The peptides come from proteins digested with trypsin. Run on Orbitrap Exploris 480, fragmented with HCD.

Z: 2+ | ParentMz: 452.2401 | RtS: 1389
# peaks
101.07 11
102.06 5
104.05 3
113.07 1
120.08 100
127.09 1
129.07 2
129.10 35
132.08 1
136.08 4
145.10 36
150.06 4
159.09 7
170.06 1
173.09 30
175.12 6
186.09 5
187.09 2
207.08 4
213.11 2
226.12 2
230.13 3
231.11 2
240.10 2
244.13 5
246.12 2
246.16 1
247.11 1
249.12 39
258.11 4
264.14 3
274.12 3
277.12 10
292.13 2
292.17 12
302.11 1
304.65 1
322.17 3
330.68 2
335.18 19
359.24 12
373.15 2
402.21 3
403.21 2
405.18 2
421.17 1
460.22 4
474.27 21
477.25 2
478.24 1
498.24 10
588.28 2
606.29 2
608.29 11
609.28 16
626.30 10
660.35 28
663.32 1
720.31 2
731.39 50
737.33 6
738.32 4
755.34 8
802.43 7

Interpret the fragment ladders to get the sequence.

Precursor record: m/z 452.2401 | charge 2+ | neutral mass 902.466 Da.

y series | from C-terminus | start H2O + H+ (19.018):
y1 175.12: +156.10 = R
y2 246.16: +71.04 = A
y3 359.24: +113.08 = L/I
y4 474.27: +115.03 = D
y5 660.35: +186.08 = W
y6 731.39: +71.04 = A
y7 802.43: +71.04 = A
How far from the last y ion to MH+? 101.04 = T

In the b series, reading runs from the N-terminus and begins at a proton (1.007):
b2 173.09: +172.08 = a gap that may be A + T (this step gives no order)
b3 244.13: +71.04 = A

The assignment is TAAWDLAR, and calculation gives its mass as 902.461 Da. The steps do not tell L from I, so the letters chosen there are not shown by the ladders.

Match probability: 0.99
Peak assignments:
m/z 145.10: a2
m/z 159.09: imm. W
m/z 173.09: b2
m/z 175.12: y1
m/z 226.12: b3-H2O
m/z 244.13: b3
m/z 246.16: y2
m/z 322.17: y5-NH3++
m/z 330.68: y5++
m/z 359.24: y3
m/z 373.15: int. AWD
m/z 474.27: y4
m/z 660.35: y5
m/z 731.39: y6
m/z 802.43: y7